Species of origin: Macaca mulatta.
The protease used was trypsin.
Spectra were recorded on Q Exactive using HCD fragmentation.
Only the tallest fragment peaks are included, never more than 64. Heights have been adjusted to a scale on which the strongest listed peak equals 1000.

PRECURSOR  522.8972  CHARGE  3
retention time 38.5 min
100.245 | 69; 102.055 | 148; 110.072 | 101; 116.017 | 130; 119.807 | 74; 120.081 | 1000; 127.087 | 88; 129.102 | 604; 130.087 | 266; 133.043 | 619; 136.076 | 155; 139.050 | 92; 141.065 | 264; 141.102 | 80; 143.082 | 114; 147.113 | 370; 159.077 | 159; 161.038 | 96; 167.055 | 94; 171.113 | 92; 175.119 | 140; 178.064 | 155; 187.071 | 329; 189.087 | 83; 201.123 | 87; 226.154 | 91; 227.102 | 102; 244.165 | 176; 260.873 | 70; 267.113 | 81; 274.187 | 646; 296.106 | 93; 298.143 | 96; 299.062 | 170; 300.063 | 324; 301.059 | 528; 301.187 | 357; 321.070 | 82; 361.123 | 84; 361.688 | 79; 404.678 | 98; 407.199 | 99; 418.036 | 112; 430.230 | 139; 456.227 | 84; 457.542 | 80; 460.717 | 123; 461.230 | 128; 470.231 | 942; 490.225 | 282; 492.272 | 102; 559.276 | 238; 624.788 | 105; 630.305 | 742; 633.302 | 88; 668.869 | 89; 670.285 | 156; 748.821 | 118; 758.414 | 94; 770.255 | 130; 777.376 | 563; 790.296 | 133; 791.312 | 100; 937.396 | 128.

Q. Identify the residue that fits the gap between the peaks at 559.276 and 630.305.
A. The observed gap, 71.029, agrees with the residue mass of alanine (A), 71.037.

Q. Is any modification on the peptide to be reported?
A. Yes (carbamidomethylation on C7).

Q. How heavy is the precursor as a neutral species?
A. Applying (m/z − 1.00728) × 3 yields 1565.670 Da.

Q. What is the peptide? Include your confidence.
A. ADDKEAC[Carbamidomethyl]FAEEGPK
Conf.: 0.99

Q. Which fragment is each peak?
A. y1 (147.113), y2 (244.165), y3 (301.187), y4 (430.230), y5 (559.276), y6 (630.305), y7 (777.376), y8 (937.396), y11^2+ (633.302), b2 (187.071), b7 (790.296), y1-18 (129.102), y1-17 (130.087), y2-18 (226.154), y11-17^2+ (624.788), a2 (159.077), Imm-E (102.055), Imm-F (120.081), Imm-C(cam) (133.043)

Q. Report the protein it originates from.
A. Albumin (ALB, Q28522), residues 577 to 590 (not unique: other genes encoding it, 1).

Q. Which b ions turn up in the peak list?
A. b2 and b7.

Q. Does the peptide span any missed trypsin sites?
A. Cleavage did not occur after K4; the total is 1.

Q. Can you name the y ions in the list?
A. y1, y2, y3, y4, y5, y6, y7, y8 and y11.